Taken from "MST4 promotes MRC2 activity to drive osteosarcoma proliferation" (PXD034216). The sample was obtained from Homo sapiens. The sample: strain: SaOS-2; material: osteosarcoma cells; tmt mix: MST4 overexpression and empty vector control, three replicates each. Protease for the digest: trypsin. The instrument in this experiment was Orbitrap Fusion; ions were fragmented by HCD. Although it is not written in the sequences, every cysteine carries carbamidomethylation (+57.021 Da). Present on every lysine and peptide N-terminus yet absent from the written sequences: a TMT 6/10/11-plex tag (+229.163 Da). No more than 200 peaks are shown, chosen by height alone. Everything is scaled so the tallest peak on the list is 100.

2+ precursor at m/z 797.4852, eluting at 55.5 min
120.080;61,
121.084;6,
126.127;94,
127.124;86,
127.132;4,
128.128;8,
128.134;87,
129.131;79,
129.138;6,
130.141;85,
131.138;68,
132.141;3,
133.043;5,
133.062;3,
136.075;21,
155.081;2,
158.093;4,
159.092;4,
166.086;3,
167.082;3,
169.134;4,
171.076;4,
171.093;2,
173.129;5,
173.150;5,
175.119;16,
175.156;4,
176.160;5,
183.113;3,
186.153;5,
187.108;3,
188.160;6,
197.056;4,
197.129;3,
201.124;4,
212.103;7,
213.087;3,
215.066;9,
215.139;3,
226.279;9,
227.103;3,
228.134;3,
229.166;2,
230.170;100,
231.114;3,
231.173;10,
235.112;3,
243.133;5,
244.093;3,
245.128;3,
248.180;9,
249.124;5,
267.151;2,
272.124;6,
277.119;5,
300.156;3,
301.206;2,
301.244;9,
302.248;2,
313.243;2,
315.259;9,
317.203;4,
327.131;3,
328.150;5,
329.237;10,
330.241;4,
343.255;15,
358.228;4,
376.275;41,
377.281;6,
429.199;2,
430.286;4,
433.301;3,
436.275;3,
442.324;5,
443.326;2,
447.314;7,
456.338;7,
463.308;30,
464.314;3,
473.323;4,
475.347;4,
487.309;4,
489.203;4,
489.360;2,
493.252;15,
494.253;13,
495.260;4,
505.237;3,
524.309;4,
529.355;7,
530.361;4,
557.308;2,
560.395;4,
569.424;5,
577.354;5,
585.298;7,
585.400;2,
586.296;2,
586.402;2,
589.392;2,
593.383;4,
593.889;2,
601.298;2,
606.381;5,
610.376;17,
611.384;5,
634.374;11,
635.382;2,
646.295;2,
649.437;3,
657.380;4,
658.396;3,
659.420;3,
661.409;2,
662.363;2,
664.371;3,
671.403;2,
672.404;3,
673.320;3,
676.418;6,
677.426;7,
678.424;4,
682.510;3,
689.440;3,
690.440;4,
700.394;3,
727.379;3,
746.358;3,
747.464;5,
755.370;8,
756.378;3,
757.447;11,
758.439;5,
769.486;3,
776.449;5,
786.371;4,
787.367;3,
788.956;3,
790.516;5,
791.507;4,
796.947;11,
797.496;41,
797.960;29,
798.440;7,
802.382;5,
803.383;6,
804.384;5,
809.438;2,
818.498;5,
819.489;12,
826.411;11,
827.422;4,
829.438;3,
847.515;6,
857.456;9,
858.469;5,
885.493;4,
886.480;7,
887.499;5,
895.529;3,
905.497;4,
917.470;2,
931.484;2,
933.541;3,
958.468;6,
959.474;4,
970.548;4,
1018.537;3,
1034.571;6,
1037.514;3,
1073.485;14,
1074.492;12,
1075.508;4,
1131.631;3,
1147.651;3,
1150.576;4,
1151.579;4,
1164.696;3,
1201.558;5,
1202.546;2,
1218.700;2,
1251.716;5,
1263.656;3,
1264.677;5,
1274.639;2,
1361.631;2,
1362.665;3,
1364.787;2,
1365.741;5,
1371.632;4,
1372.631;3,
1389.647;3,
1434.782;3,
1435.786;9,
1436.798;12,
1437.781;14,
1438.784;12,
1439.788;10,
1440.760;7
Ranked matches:
#1 LSGFIASELAK | confident, 99%
PTMs: only the fixed ones; Calculated mass: 1592.9543 Da; Mass error: +0.9 ppm; Share of listed intensity explained: 49%; Cleavages seen: 10 of 10; Organism: Homo sapiens; Measured neutral mass: 1592.956 Da
Ion assignments:
m/z 120.08: immonium F
m/z 121.08: immonium F isotope
m/z 126.13: tag reporter
m/z 127.12: tag reporter
m/z 127.13: tag reporter
m/z 128.13: tag reporter
m/z 128.13: tag reporter
m/z 129.13: tag reporter
m/z 129.14: tag reporter
m/z 130.14: tag reporter
m/z 131.14: tag reporter
m/z 132.14: tag reporter isotope
m/z 230.17: tag ion
m/z 231.17: tag ion isotope
m/z 315.26: a1
m/z 343.26: b1
m/z 376.28: y1
m/z 377.28: y1 isotope
m/z 430.29: b2
m/z 447.31: y2
m/z 487.31: b3
m/z 560.40: y3
m/z 606.38: a4
m/z 634.37: b4
m/z 635.38: b4 isotope
m/z 672.40: y4-NH3
m/z 689.44: y4
m/z 747.46: b5
m/z 818.50: b6
m/z 847.52: y6
m/z 1034.57: b8
m/z 1147.65: b9
m/z 1164.70: y9
m/z 1218.70: b10
m/z 1251.72: y10